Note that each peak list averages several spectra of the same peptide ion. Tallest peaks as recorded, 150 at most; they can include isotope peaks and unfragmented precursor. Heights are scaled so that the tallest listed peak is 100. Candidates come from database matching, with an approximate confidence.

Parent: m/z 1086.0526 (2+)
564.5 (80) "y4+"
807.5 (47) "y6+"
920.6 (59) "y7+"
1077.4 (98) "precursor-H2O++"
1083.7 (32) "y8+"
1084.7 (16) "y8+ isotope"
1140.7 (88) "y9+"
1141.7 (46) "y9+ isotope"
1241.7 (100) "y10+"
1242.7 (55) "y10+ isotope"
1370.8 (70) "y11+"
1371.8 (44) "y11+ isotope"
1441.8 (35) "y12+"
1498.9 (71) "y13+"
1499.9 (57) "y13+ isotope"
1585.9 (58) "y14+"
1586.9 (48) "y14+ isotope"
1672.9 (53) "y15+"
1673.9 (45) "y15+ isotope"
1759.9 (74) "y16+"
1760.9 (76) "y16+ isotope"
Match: QGIISSSGAETGYLQDLIYR
Estimated confidence: firm, 99%
PTMs: none
Elemental formula: C95H151N25O33
Calculated monoisotopic mass: 2170.0906 Da
Matched intensity: 100%

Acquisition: The biological material was derived from Zea mays. Fragmented by HCD. Fragments were measured at unit resolution, so match them within 0.5 m/z.